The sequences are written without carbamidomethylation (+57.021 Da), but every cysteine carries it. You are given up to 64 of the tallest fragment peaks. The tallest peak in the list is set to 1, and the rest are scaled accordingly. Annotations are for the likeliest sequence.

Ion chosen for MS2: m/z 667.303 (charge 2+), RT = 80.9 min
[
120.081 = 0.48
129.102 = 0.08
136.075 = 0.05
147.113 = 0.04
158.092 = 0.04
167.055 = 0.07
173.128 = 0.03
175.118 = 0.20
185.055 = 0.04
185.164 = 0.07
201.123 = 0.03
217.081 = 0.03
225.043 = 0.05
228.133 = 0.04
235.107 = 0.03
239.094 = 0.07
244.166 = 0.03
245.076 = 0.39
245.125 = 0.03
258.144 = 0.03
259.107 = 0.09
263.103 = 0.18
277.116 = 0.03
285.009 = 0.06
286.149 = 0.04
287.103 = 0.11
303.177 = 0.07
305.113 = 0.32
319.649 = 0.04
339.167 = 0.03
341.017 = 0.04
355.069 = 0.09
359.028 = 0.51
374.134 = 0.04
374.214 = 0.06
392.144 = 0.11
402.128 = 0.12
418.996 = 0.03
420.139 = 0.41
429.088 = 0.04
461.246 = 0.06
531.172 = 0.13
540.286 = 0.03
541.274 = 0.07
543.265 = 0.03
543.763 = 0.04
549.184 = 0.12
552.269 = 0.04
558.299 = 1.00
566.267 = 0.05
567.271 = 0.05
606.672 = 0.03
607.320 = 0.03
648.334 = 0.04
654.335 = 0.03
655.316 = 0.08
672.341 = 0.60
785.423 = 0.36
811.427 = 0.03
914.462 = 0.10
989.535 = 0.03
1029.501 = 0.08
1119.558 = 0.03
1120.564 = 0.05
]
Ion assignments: 120.081 is imm. F, 158.092 is y1-NH3+, 175.118 is y1+, 217.081 is internal DE-CO, 228.133 is internal LN, 235.107 is internal FD-CO, 245.076 is internal DE, 263.103 is internal FD, 277.116 is a2+, 286.149 is y2-NH3+, 287.103 is b2-H2O+, 303.177 is y2+, 305.113 is b2+, 374.214 is y3+, 392.144 is a3+, 402.128 is b3-H2O+, 420.139 is b3+, 461.246 is y4+, 531.172 is b4-H2O+, 540.286 is y5-H2O+, 541.274 is y5-NH3+, 549.184 is b4+, 558.299 is y5+, 654.335 is y6-H2O+, 655.316 is y6-NH3+, 672.341 is y6+, 785.423 is y7+, 914.462 is y8+, 1029.501 is y9+
Peptide call: (fo)-EFDELNPSAQR
Confidence: 0.80
Neutral mass: 1332.591 Da

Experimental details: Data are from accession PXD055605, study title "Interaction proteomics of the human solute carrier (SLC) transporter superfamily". The sample was prepared from Homo sapiens. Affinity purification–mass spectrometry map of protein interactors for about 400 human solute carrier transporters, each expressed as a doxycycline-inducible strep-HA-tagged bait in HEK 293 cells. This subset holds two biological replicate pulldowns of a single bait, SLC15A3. Protein digestion was performed with trypsin. For these measurements the instrument was Q Exactive and fragmentation was done by HCD.